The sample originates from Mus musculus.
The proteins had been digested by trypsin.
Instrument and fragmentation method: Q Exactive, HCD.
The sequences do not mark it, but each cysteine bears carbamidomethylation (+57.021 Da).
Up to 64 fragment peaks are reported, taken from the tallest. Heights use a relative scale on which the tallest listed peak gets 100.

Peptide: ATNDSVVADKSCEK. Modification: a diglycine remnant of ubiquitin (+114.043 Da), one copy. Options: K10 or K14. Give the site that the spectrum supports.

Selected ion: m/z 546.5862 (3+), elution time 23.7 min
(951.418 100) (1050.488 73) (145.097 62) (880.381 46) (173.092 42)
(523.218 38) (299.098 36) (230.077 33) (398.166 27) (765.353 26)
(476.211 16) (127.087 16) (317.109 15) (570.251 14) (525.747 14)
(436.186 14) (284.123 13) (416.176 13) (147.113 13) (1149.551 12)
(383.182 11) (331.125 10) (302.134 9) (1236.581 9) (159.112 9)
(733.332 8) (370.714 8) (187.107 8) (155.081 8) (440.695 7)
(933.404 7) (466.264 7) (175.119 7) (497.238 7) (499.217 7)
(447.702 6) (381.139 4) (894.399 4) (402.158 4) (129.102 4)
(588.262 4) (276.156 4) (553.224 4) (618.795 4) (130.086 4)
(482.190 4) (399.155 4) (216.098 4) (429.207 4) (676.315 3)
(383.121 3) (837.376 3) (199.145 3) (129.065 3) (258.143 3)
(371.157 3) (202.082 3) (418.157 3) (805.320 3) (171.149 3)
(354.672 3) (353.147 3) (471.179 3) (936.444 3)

The modification is placed on K10, which gives ATNDSVVADK(+114.04)SCEK. The assignment to K10 agrees with y1 at 147.113, y3 at 436.186 and y4 at 523.218, while the assignment to K14 does not.

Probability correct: 0.99
Fragment assignments: 951.418 [y7] | 1050.488 [y8] | 145.097 [a2] | 880.381 [y6] | 173.092 [b2] | 523.218 [y4] | 299.098 [internal-NDS-H2O] | 230.077 [internal-ND] | 765.353 [y5] | 476.211 [y7²⁺] | 317.109 [internal-NDS] | 570.251 [b6-H2O] | 525.747 [y8²⁺] | 436.186 [y3] | 284.123 [internal-DSV-H2O] | 416.176 [internal-NDSV] | 147.113 [y1] | 1149.551 [y9] | 383.182 [y5²⁺] | 331.125 [internal-TND] | 302.134 [internal-DSV] | 1236.581 [y10] | 159.112 [internal-SV-CO] | 733.332 [y12²⁺] | 187.107 [internal-SV] | 155.081 [b2-H2O] | 440.695 [y6²⁺] | 933.404 [y7-H2O] | 402.158 [b4] | 129.102 [y1-H2O] | 588.262 [b6] | 276.156 [y2] | 618.795 [y10²⁺] | 130.086 [y1-NH3] | 216.098 [internal-TN] | 429.207 [internal-ADK(+114.04)] | 676.315 [y11²⁺] | 199.145 [internal-VV] | 258.143 [y2-H2O] | 202.082 [internal-ND-CO] | 418.157 [internal-TNDS] | 171.149 [internal-VV-CO] | 471.179 [b5-H2O]